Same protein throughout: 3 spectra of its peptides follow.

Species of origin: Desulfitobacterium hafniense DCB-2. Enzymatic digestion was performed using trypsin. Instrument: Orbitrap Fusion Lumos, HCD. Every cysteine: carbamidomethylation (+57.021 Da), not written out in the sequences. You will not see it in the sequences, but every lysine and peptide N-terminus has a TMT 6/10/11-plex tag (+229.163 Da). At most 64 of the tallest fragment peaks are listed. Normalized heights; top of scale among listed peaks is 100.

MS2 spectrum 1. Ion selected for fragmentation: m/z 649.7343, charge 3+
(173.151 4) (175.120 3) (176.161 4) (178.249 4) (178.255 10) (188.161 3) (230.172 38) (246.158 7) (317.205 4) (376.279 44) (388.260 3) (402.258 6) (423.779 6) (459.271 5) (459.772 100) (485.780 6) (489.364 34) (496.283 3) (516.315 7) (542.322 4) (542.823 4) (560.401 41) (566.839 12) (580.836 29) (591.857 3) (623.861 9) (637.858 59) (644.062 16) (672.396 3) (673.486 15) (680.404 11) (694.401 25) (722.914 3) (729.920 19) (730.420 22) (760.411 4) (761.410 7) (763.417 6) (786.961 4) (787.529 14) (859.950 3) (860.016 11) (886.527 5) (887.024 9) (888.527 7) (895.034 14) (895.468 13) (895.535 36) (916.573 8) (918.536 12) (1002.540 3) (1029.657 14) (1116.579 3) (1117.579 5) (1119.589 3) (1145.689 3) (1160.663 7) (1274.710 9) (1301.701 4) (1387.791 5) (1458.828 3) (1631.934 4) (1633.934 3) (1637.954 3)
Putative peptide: SKEDLENLAIK
Assignment confidence: confident, 99%
Ions assigned:
(173.151 4)(unknown) (175.120 3)(unknown) (176.161 4)(unknown) (178.249 4)(unknown) (178.255 10)(unknown) (188.161 3)(unknown) (230.172 38)(cleaved tag) (246.158 7)(unknown) (317.205 4)(b1) (376.279 44)(y1) (388.260 3)(unknown) (402.258 6)(b3²⁺) (423.779 6)(unknown) (459.271 5)(unknown) (459.772 100)(b4²⁺) (485.780 6)(unknown) (489.364 34)(y2) (496.283 3)(unknown) (516.315 7)(b5²⁺) (542.322 4)(unknown) (542.823 4)(unknown) (560.401 41)(y3) (566.839 12)(unknown) (580.836 29)(b6²⁺) (591.857 3)(unknown) (623.861 9)(unknown) (637.858 59)(b7²⁺) (644.062 16)(p-NH3³⁺) (672.396 3)(unknown) (673.486 15)(y4) (680.404 11)(unknown) (694.401 25)(b8²⁺) (722.914 3)(unknown) (729.920 19)(b9²⁺) (730.420 22)(b9²⁺ iso1) (760.411 4)(unknown) (761.410 7)(unknown) (763.417 6)(unknown) (786.961 4)(unknown) (787.529 14)(y5) (859.950 3)(unknown) (860.016 11)(unknown) (886.527 5)(unknown) (887.024 9)(unknown) (888.527 7)(unknown) (895.034 14)(unknown) (895.468 13)(unknown) (895.535 36)(unknown) (916.573 8)(y6) (918.536 12)(b4) (1002.540 3)(unknown) (1029.657 14)(y7) (1116.579 3)(unknown) (1117.579 5)(unknown) (1119.589 3)(unknown) (1145.689 3)(unknown) (1160.663 7)(b6) (1274.710 9)(b7) (1301.701 4)(unknown) (1387.791 5)(b8) (1458.828 3)(b9) (1631.934 4)(unknown) (1633.934 3)(unknown) (1637.954 3)(unknown)

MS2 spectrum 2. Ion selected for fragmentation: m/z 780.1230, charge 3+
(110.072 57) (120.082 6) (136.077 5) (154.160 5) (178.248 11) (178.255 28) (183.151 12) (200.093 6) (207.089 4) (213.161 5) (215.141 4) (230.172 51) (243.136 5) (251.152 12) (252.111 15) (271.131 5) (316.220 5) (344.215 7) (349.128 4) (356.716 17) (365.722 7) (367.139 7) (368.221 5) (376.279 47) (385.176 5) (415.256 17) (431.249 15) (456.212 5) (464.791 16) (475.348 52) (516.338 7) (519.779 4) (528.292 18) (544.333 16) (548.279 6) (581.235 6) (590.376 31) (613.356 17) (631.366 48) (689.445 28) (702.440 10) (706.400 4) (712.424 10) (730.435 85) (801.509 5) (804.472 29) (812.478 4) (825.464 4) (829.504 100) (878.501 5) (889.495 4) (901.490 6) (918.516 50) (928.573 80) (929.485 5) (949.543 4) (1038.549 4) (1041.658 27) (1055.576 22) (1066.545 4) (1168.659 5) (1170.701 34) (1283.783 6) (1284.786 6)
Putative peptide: NSLSVVVLELHNDVDVK
Assignment confidence: confident, 99%
Ions assigned:
(110.072 57)(immonium H) (120.082 6)(unknown) (136.077 5)(unknown) (154.160 5)(unknown) (178.248 11)(unknown) (178.255 28)(unknown) (183.151 12)(unknown) (200.093 6)(unknown) (207.089 4)(unknown) (213.161 5)(internal VL) (215.141 4)(internal LE-CO) (230.172 51)(cleaved tag) (243.136 5)(internal LE) (251.152 12)(internal LH) (252.111 15)(internal HN) (271.131 5)(unknown) (316.220 5)(a1) (344.215 7)(b1) (349.128 4)(unknown) (356.716 17)(unknown) (365.722 7)(unknown) (367.139 7)(internal HND) (368.221 5)(unknown) (376.279 47)(y1) (385.176 5)(unknown) (415.256 17)(unknown) (431.249 15)(b2) (456.212 5)(unknown) (464.791 16)(unknown) (475.348 52)(y2) (516.338 7)(a3) (519.779 4)(y7-NH3²⁺) (528.292 18)(y7²⁺) (544.333 16)(b3) (548.279 6)(unknown) (581.235 6)(unknown) (590.376 31)(y3) (613.356 17)(b4-H2O) (631.366 48)(b4) (689.445 28)(y4) (702.440 10)(a5) (706.400 4)(unknown) (712.424 10)(b5-H2O) (730.435 85)(b5) (801.509 5)(a6) (804.472 29)(y5) (812.478 4)(b6-NH3) (825.464 4)(b13²⁺) (829.504 100)(b6) (878.501 5)(unknown) (889.495 4)(unknown) (901.490 6)(y6-NH3) (918.516 50)(y6) (928.573 80)(b7) (929.485 5)(unknown) (949.543 4)(unknown) (1038.549 4)(y7-NH3) (1041.658 27)(b8) (1055.576 22)(y7) (1066.545 4)(unknown) (1168.659 5)(y8) (1170.701 34)(b9) (1283.783 6)(b10) (1284.786 6)(b10 iso1)

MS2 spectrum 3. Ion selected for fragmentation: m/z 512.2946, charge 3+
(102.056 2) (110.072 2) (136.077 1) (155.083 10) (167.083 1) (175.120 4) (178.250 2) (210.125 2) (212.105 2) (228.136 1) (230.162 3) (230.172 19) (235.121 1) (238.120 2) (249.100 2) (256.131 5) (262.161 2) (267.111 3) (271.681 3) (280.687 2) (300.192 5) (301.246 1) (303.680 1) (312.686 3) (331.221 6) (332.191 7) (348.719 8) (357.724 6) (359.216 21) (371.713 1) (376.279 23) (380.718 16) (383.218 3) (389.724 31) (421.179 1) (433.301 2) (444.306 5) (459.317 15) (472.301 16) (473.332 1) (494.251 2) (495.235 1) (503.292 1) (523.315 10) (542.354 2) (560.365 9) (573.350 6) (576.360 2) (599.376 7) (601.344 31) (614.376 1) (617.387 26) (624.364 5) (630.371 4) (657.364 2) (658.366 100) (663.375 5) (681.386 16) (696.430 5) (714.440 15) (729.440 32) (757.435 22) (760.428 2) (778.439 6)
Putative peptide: ELEGVPGTM(+15.99)K
Assignment confidence: confident, 99%
Ions assigned:
(102.056 2)(immonium E) (110.072 2)(unknown) (136.077 1)(unknown) (155.083 10)(internal PG) (167.083 1)(unknown) (175.120 4)(unknown) (178.250 2)(unknown) (210.125 2)(unknown) (212.105 2)(unknown) (228.136 1)(unknown) (230.162 3)(y2-CH4SO²⁺) (230.172 19)(cleaved tag) (235.121 1)(unknown) (238.120 2)(internal PGT-H2O) (249.100 2)(unknown) (256.131 5)(internal PGT) (262.161 2)(y2²⁺) (267.111 3)(unknown) (271.681 3)(unknown) (280.687 2)(y3-CH4SO²⁺) (300.192 5)(unknown) (301.246 1)(unknown) (303.680 1)(y3-H2O²⁺) (312.686 3)(y3²⁺) (331.221 6)(a1) (332.191 7)(y4-H2O²⁺) (348.719 8)(unknown) (357.724 6)(y5-CH4SO²⁺) (359.216 21)(b1) (371.713 1)(unknown) (376.279 23)(y1) (380.718 16)(y5-H2O²⁺) (383.218 3)(unknown) (389.724 31)(y5²⁺) (421.179 1)(unknown) (433.301 2)(unknown) (444.306 5)(a2) (459.317 15)(y2-CH4SO) (472.301 16)(b2) (473.332 1)(unknown) (494.251 2)(unknown) (495.235 1)(unknown) (503.292 1)(unknown) (523.315 10)(y2) (542.354 2)(unknown) (560.365 9)(y3-CH4SO) (573.350 6)(a3) (576.360 2)(unknown) (599.376 7)(unknown) (601.344 31)(b3) (614.376 1)(unknown) (617.387 26)(y4-CH4SO) (624.364 5)(y3) (630.371 4)(a4) (657.364 2)(unknown) (658.366 100)(b4) (663.375 5)(y4-H2O) (681.386 16)(y4) (696.430 5)(unknown) (714.440 15)(y5-CH4SO) (729.440 32)(a5) (757.435 22)(b5) (760.428 2)(y5-H2O) (778.439 6)(y5)

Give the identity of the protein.
Acriflavin resistance protein (Dhaf_3232, B8G1J8).

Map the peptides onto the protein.
NSLSVVVLELHNDVDVK (90-106), ELEGVPGTMK (686-695), SKEDLENLAIK (759-769).

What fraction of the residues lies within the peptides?
Residue count: 38 covered of 1029 total (4%).